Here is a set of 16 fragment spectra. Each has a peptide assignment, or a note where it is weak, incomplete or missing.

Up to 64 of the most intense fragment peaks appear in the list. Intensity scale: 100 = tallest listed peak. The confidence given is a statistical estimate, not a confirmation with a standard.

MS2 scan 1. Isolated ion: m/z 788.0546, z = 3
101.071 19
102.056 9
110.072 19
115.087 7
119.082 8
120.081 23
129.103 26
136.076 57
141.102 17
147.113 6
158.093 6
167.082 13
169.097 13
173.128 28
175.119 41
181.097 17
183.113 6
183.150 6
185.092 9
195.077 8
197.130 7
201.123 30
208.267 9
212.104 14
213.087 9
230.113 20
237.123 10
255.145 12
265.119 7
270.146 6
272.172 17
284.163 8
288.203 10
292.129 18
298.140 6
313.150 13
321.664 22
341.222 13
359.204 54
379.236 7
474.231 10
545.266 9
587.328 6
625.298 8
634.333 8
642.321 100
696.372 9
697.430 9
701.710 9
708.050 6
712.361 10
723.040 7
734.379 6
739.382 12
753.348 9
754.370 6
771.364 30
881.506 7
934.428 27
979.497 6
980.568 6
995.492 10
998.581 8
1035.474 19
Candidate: KSSIVS(ph)ITTVTQTYEPADSPR selected as M+2 [long shot] / KSS(ph)IVSITTVTQTYEPADSPR selected as M+2 [long shot] / KS(ph)SIVSITTVTQTYEPADSPR selected as M+2 [long shot] / KSSIVSIT(ph)TVTQTYEPADSPR selected as M+2 [long shot]
Explained peaks (top candidate):
- immonium Q, 101.071
- immonium E, 102.056
- immonium Y, 136.076
- internal PA-CO, 141.102
- y1-NH3+, 158.093
- internal SP-H2O, 167.082
- internal PA, 169.097
- internal SI-CO, 173.128
- y1+, 175.119
- internal SI-H2O, 183.113
- internal SP, 185.092
- internal SI, 201.123
- internal TQ-H2O, 212.104
- internal TQ, 230.113
- internal TY-CO, 237.123
- y2-NH3+, 255.145
- internal TY, 265.119
- y2+, 272.172
- internal EPA, 298.140
- y6-NH3++, 313.150
- y6++, 321.664
- y3+, 359.204
- y4+, 474.231
- y5+, 545.266
- y6-NH3+, 625.298
- y6+, 642.321
- b7-H3PO4+, 697.430
- y7-H2O+, 753.348
- y7+, 771.364
- y8+, 934.428
- b10-H3PO4+, 998.581
- y9+, 1035.474

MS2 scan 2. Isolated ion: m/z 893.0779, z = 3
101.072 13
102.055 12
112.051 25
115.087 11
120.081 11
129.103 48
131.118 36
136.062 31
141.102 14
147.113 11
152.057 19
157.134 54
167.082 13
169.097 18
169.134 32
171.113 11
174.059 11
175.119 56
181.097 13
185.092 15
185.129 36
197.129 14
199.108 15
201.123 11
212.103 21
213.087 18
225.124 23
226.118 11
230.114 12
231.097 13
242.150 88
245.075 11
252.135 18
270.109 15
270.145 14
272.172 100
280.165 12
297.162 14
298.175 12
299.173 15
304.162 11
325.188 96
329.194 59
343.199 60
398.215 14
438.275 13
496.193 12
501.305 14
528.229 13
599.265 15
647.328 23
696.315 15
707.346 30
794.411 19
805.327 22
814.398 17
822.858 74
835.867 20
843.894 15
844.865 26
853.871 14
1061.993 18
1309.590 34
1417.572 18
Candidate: LQTIPATEEASKPSGMETPPDS(ph)PGR selected as M+1 [very likely]
Explained peaks:
- immonium Q, 101.072
- immonium E, 102.055
- y1+, 175.119
- b2-NH3+, 225.124
- b2+, 242.150
- internal PAT-H2O, 252.135
- internal PAT, 270.145
- b3-H2O+, 325.188
- y3+, 329.194
- b3+, 343.199
- y4-H3PO4+, 398.215
- b4-H2O+, 438.275
- y4+, 496.193
- internal PATEE, 528.229
- internal PATEEA, 599.265
- y7-H3PO4+, 707.346
- y7+, 805.327
- y21-H3PO4++, 1061.993
- y13-H3PO4+, 1309.590

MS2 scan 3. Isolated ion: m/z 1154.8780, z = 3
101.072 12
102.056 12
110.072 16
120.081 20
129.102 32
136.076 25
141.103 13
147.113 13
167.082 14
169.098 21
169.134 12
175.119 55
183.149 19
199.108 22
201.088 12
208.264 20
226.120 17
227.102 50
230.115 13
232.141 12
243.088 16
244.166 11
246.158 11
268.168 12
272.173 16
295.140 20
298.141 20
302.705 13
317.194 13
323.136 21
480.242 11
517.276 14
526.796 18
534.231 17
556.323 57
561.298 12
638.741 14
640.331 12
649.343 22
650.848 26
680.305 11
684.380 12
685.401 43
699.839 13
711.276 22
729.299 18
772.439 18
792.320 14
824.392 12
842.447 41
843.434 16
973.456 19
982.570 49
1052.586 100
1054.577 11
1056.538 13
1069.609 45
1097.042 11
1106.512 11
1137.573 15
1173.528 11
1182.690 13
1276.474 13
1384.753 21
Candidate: SQHSMSAIGSGQASGTGSVAS(ph)PELTPIGTQPANVR selected as M+2 [long shot] / SQHSMSAIGSGQASGTGSVASPELT(ph)PIGTQPANVR selected as M+2 [long shot] / S(ph)QHSMSAIGSGQASGTGSVASPELTPIGTQPANVR selected as M+2 [long shot] / SQHSMSAIGS(ph)GQASGTGSVASPELTPIGTQPANVR selected as M+2 [long shot]
Explained peaks (top candidate):
- immonium Q, 101.072
- immonium E, 102.056
- immonium H, 110.072
- y1+, 175.119
- internal PIG, 268.168
- y10++, 526.796
- y5+, 556.323
- y6+, 684.380
- b7+, 729.299
- y8+, 842.447
- y10+, 1052.586

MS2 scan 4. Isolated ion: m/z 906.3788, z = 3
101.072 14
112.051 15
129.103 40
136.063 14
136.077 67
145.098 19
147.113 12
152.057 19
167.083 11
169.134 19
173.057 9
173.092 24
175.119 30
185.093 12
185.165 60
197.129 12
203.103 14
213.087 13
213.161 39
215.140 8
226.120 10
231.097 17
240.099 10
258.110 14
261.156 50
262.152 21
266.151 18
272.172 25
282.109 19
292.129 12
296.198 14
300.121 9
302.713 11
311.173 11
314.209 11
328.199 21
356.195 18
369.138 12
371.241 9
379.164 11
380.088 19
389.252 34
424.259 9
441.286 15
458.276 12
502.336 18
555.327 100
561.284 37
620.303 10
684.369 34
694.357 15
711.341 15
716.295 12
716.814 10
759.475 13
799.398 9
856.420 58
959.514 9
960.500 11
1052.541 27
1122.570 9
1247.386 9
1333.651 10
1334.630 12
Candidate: VLTEQEGDGDGDGDGDS(ph)DDGSIIKGGK selected as M+1 [very likely]
Explained peaks:
- immonium Q, 101.072
- y1-H2O+, 129.103
- y1+, 147.113
- a2+, 185.165
- b2+, 213.161
- y3+, 261.156
- b3-H2O+, 296.198
- b3+, 314.209
- y4-H2O+, 371.241
- y4+, 389.252
- y5+, 502.336
- y8+, 759.475

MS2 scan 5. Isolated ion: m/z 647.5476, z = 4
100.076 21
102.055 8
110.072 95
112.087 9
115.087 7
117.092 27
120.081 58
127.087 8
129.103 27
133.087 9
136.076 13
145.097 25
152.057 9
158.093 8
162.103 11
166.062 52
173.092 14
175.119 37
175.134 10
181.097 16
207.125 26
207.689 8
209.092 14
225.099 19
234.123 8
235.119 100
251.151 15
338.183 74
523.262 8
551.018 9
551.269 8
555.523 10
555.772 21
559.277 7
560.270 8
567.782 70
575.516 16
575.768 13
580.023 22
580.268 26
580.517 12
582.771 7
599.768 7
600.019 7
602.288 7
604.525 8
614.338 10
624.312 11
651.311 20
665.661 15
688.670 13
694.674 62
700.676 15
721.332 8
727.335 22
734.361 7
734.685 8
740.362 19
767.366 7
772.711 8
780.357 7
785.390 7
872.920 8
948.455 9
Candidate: ATPHSSSSFNLRS(ph)PTREPSEYR selected as M+1 [likely] / ATPHS(ph)SSSFNLRSPTREPSEYR selected as M+1 [long shot] / ATPHSS(ph)SSFNLRSPTREPSEYR selected as M+1 [long shot] / ATPHSSS(ph)SFNLRSPTREPSEYR selected as M+1 [long shot]
Explained peaks (top candidate):
- immonium E, 102.055
- immonium H, 110.072
- immonium R-NH3, 112.087
- immonium F, 120.081
- immonium Y, 136.076
- a2+, 145.097
- y1-NH3+, 158.093
- b2+, 173.092
- y1+, 175.119
- y2+, 338.183
- y9++, 567.782
- y10-H3PO4++, 602.288
- y5+, 651.311
- y18+++, 727.335
- y6+, 780.357

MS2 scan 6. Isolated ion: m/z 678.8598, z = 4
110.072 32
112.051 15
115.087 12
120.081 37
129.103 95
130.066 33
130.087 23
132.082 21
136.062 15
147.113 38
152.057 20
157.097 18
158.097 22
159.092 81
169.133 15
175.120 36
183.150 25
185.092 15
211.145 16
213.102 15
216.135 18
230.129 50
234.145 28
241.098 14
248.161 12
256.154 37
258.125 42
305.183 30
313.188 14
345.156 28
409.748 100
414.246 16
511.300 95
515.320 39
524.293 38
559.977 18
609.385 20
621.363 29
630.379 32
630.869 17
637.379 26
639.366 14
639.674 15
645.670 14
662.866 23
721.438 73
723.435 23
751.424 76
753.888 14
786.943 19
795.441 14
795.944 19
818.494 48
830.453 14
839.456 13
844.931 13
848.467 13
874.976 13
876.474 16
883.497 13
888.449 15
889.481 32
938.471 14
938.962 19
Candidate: RGPVGGINPPPGRS(ph)PTTATPPLPPAAR selected as M+1 [likely] / RGPVGGINPPPGRSPTTAT(ph)PPLPPAAR selected as M+1 [long shot]
Explained peaks (top candidate):
- y1+, 175.120
- y5++, 256.154
- y8++, 409.748
- y4+, 414.246
- y5+, 511.300
- b6+, 524.293
- a7+, 609.385
- b7+, 637.379
- b14-H3PO4++, 662.866
- y7+, 721.438
- b8+, 751.424
- y8+, 818.494
- b9+, 848.467
- y18-H3PO4++, 883.497
- b19-H2O++, 938.471
- b19-NH3++, 938.962

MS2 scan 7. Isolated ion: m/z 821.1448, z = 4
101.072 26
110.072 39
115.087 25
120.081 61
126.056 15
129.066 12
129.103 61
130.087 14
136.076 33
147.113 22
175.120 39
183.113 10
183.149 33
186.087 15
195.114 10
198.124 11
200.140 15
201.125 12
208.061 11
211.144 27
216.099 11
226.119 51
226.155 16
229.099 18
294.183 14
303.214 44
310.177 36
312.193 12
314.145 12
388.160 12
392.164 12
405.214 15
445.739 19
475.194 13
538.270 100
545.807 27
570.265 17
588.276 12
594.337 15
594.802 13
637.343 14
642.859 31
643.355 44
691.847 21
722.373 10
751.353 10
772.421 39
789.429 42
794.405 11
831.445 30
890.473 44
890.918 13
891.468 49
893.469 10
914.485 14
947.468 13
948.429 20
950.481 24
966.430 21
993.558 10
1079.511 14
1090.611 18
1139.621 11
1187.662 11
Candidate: KAS(ph)TTSQLSVDLEDEHGIPQIGQQVPMYK selected as M+2 [long shot] / KASTTS(ph)QLSVDLEDEHGIPQIGQQVPMYK selected as M+2 [long shot] / KASTT(ph)SQLSVDLEDEHGIPQIGQQVPMYK selected as M+2 [long shot] / KAST(ph)TSQLSVDLEDEHGIPQIGQQVPMYK selected as M+2 [long shot]
Explained peaks (top candidate):
- immonium Q, 101.072
- immonium H, 110.072
- y1-H2O+, 129.103
- y1-NH3+, 130.087
- immonium Y, 136.076
- y1+, 147.113
- b2-NH3+, 183.113
- b2+, 200.140
- y2+, 310.177
- internal GQQ, 314.145
- internal PMY, 392.164
- y4+, 538.270
- y5+, 637.343
- b17-H3PO4++, 890.918
- y7+, 893.469
- b18-H3PO4++, 947.468
- y8+, 950.481
- b9-H2O+, 966.430

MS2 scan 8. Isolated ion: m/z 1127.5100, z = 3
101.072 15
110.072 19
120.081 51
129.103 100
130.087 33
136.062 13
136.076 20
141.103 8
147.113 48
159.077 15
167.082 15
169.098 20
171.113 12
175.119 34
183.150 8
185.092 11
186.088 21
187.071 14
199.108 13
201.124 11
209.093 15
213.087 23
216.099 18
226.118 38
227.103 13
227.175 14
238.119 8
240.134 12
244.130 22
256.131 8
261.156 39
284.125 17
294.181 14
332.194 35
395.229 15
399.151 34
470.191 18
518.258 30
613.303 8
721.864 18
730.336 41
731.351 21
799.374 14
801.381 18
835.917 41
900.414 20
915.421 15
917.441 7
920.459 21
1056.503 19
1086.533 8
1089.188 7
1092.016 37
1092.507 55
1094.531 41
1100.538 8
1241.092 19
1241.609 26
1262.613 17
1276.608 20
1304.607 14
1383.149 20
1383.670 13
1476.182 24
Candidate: FSSQLSNRPS(ph)AERLDYFSDAINAPDADANK selected as M+1 [toss-up] / FSS(ph)QLSNRPSAERLDYFSDAINAPDADANK selected as M+1 [long shot] / FS(ph)SQLSNRPSAERLDYFSDAINAPDADANK selected as M+1 [long shot] / FSSQLS(ph)NRPSAERLDYFSDAINAPDADANK selected as M+1 [long shot]
Explained peaks (top candidate):
- immonium Q, 101.072
- immonium F, 120.081
- y1-H2O+, 129.103
- y1-NH3+, 130.087
- immonium Y, 136.076
- internal AP-CO, 141.103
- y1+, 147.113
- internal DA-CO, 159.077
- internal AP, 169.098
- internal PD-CO, 185.092
- internal NA, 186.088
- internal DA, 187.071
- internal LS, 201.124
- internal PD, 213.087
- internal SQ, 216.099
- y2-NH3+, 244.130
- y2+, 261.156
- internal APD, 284.125
- y3+, 332.194
- internal PDAD, 399.151
- internal PDADA, 470.191
- y5+, 518.258
- b13-H3PO4++, 721.864
- y7+, 730.336
- y8+, 801.381
- b15-H3PO4++, 835.917
- y9+, 915.421
- b16-H3PO4++, 917.441
- b8+, 920.459
- b10-H3PO4+, 1086.533
- b19-H3PO4++, 1092.016
- p-H3PO4+++, 1094.531
- b22-H3PO4++, 1241.092
- b23-H3PO4++, 1276.608

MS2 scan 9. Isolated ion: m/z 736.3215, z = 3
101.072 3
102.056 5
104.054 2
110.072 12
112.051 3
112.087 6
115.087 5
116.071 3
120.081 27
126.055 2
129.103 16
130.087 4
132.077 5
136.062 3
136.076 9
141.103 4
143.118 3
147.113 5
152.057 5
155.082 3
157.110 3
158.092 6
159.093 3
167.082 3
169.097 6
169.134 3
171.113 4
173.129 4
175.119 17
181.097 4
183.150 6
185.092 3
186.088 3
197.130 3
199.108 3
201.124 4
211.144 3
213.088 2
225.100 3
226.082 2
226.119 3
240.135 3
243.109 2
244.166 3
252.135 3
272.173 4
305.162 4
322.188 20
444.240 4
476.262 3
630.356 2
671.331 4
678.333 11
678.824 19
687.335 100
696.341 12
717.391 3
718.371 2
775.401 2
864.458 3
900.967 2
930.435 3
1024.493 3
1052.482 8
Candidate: no confident match

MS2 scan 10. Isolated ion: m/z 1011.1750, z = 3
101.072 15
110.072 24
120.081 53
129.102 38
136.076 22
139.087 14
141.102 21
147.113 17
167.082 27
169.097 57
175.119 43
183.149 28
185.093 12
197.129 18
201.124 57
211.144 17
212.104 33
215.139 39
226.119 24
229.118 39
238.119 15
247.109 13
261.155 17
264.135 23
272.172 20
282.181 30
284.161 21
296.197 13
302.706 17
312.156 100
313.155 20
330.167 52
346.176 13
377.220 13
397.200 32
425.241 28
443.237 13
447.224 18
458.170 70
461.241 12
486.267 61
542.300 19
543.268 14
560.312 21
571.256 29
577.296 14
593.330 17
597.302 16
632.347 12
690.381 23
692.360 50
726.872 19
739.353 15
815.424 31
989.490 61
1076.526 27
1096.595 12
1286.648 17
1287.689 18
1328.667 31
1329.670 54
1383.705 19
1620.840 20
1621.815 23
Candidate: RPSFPVMPALDENSIVT(ph)PLTAVQPQNK selected as M+2 [long shot] / RPSFPVMPALDENSIVTPLT(ph)AVQPQNK selected as M+2 [long shot] / RPSFPVMPALDEN(deam)S(ph)IVTPLTAVQPQNK selected as M+1 [long shot] / RPSFPVMPALDENS(ph)IVTPLTAVQPQNK selected as M+2 [long shot]
Explained peaks (top candidate):
- immonium Q, 101.072
- immonium F, 120.081
- y1-H2O+, 129.102
- y1+, 147.113
- y2+, 261.155
- y8++, 443.237
- y4+, 486.267
- y5-NH3+, 597.302
- b7+, 815.424
- b10+, 1096.595

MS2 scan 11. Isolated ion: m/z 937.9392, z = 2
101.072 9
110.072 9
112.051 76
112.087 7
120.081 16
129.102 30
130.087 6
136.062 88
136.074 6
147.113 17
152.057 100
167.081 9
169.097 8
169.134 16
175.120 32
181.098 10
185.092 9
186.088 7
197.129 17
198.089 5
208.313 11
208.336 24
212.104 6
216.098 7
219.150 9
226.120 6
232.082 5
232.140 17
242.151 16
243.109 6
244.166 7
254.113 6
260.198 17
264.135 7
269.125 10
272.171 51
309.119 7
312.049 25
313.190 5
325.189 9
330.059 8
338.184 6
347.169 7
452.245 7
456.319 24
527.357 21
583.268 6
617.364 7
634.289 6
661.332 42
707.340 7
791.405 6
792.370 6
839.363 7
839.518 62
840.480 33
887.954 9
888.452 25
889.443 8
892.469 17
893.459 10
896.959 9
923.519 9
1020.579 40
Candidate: GGQGT(ph)QASSPPPSDAPVIK selected as M+1 [toss-up] / GGQGTQASS(ph)PPPSDAPVIK selected as M+1 [long shot] / GGQGTQAS(ph)SPPPSDAPVIK selected as M+1 [long shot]
Explained peaks (top candidate):
- immonium Q, 101.072
- y1-H2O+, 129.102
- y1-NH3+, 130.087
- y1+, 147.113
- b3+, 243.109
- y2+, 260.198
- y4+, 456.319
- y5+, 527.357
- p-H3PO4++, 888.452
- y9+, 923.519
- y10+, 1020.579

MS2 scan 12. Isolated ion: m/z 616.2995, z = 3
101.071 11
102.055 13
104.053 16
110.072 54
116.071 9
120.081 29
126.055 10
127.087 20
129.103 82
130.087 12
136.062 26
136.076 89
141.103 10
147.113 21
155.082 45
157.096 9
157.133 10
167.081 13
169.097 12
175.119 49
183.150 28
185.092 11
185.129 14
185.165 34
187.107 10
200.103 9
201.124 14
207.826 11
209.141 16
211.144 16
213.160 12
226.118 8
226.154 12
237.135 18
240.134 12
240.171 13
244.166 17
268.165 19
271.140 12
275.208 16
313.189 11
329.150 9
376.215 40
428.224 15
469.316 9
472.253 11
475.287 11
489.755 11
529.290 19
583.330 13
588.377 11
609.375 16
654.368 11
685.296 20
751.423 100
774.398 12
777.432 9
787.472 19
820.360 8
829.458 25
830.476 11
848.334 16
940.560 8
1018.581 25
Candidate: HVSYSEY(ph)LAQLAEKK selected as M+1 [likely] / HVSYS(ph)EYLAQLAEKK selected as M+1 [long shot]
Explained peaks (top candidate):
- immonium Q, 101.071
- immonium E, 102.055
- immonium H, 110.072
- y1-H2O+, 129.103
- y1-NH3+, 130.087
- immonium Y, 136.076
- y1+, 147.113
- a2+, 209.141
- b2+, 237.135
- y2+, 275.208
- internal LAQ, 313.189
- y4+, 475.287
- y5+, 588.377
- b6-H2O+, 685.296
- y7+, 787.472

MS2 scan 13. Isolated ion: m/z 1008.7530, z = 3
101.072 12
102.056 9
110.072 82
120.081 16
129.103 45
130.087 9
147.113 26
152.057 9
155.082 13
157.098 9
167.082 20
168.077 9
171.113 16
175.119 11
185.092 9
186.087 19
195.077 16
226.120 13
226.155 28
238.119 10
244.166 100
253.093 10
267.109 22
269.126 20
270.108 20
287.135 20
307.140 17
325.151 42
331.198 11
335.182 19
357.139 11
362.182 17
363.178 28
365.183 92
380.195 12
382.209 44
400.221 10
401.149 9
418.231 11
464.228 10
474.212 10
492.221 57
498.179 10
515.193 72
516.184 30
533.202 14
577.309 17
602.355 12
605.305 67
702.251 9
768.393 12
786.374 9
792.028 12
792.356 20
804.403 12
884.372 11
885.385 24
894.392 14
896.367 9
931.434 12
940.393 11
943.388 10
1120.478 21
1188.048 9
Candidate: QGTMDPGAHELPGS(ph)DTEDHYSDAISSPK selected as M+2 [toss-up] / QGTMDPGAHELPGSDTEDHYS(ph)DAISSPK selected as M+2 [long shot] / QGTMDPGAHELPGSDT(ph)EDHYSDAISSPK selected as M+2 [long shot]
Explained peaks (top candidate):
- a1+, 101.072
- immonium E, 102.056
- immonium H, 110.072
- y1-H2O+, 129.103
- y1-NH3+, 130.087
- y1+, 147.113
- y3-H2O++, 157.098
- b2-H2O+, 168.077
- b2+, 186.087
- internal PGA, 226.120
- y2-H2O+, 226.155
- y2+, 244.166
- b3-H2O+, 269.126
- b3-NH3+, 270.108
- b3+, 287.135
- y3+, 331.198
- internal HEL-H2O, 362.182
- internal PGAH, 363.178
- internal HEL, 380.195
- y4-H2O+, 400.221
- b4-NH3+, 401.149
- y4+, 418.231
- internal PGAHE, 492.221
- b5-H2O+, 515.193
- b5-NH3+, 516.184
- b5+, 533.202
- y6+, 602.355
- internal PGAHEL, 605.305
- y8+, 804.403
- y17-H3PO4++, 894.392
- y17++, 943.388
- b11-NH3+, 1120.478

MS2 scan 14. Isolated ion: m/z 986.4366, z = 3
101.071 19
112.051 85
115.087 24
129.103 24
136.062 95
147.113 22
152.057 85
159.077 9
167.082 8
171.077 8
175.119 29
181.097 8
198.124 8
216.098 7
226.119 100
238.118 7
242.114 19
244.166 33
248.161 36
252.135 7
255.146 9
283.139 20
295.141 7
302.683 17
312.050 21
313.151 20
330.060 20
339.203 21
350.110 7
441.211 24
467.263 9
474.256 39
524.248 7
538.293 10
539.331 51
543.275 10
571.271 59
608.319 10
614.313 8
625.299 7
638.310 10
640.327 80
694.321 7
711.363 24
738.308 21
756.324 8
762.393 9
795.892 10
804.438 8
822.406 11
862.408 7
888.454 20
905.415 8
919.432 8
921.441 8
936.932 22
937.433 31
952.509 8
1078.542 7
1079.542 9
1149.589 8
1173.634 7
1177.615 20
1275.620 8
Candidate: TGGPQTTSPAAQSTASAS(ph)PQIQAPS(ph)PETK selected as M+1 [toss-up] / TGGPQTTS(ph)PAAQSTASASPQIQAPS(ph)PETK selected as M+1 [long shot] / TGGPQTTSPAAQSTAS(ph)ASPQIQAPS(ph)PETK selected as M+1 [long shot] / TGGPQTTSPAAQS(ph)TASASPQIQAPS(ph)PETK selected as M+1 [long shot]
Explained peaks (top candidate):
- immonium Q, 101.071
- y1-H2O+, 129.103
- y1+, 147.113
- b2+, 159.077
- b3+, 216.098
- y2+, 248.161
- internal GPQ, 283.139
- b4-H2O+, 295.141
- b4+, 313.151
- internal PQI, 339.203
- b5+, 441.211
- internal PQIQ, 467.263
- y4+, 474.256
- b6-H2O+, 524.248
- y5-H3PO4+, 543.275
- b7-H2O+, 625.299
- y11++, 638.310
- y6-H3PO4+, 640.327
- y7-H3PO4+, 711.363
- y6+, 738.308
- y9-H3PO4+, 952.509
- y11-H3PO4+, 1177.615

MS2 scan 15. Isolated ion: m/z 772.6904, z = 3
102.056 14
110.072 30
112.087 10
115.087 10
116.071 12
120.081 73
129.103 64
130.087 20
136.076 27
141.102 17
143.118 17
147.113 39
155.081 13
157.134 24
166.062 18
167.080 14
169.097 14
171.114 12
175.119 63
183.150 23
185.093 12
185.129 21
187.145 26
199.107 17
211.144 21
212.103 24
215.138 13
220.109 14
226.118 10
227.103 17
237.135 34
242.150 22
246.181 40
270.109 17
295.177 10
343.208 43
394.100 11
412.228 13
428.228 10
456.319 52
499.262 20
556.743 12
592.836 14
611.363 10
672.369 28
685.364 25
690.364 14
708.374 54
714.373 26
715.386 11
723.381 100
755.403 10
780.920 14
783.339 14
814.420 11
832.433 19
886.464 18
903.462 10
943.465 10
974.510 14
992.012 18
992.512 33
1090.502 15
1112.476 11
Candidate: TLGPHTTPS(ph)SALAAFSVSS(ph)PAR selected as M+1 [long shot] / TLGPHTTPSS(ph)ALAAFSVSS(ph)PAR selected as M+1 [long shot] / TLGPHTT(ph)PSSALAAFSVSS(ph)PAR selected as M+1 [long shot] / TLGPHT(ph)TPSSALAAFSVSS(ph)PAR selected as M+1 [long shot]
Explained peaks (top candidate):
- immonium H, 110.072
- immonium R-NH3, 112.087
- immonium F, 120.081
- y1+, 175.119
- a2+, 187.145
- b2+, 215.138
- y3+, 343.208
- y4-H3PO4+, 412.228
- y5-H3PO4+, 499.262
- b11-H2O++, 556.743
- y7-H3PO4+, 685.364
- b7-H2O+, 690.364
- b7+, 708.374
- y7+, 783.339
- y8-H3PO4+, 832.433
- y9-H3PO4+, 903.462
- y10-H3PO4+, 974.510
- b11-H2O+, 1112.476

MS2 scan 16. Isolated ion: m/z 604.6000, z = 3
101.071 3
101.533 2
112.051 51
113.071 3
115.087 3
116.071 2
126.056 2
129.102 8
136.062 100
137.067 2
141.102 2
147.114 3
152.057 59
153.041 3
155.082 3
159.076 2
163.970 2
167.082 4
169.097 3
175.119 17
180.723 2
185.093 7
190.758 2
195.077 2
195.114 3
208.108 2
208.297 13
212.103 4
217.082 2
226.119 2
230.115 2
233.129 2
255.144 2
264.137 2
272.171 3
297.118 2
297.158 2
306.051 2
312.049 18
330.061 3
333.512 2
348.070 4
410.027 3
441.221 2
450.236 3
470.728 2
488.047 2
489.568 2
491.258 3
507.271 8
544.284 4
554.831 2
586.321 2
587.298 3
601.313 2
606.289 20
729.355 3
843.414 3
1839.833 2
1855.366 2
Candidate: RQSSSSGT(ph)PGGGAGPGASGR selected as M+1 [toss-up]
Explained peaks:
- immonium Q, 101.071
- y1+, 175.119
- b4++, 230.115
- y6-NH3++, 264.137
- b4-H2O+, 441.221
- y12++, 470.728
- y6+, 544.284
- y7+, 601.313
- y9+, 729.355
- y11+, 843.414

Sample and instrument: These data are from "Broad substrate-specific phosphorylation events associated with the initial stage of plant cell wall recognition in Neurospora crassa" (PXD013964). The biological source of the sample is Neurospora crassa. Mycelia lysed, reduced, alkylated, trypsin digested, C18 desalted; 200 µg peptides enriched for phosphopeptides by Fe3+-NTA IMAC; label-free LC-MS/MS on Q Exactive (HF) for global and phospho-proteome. Proteins were subjected to digestion with trypsin.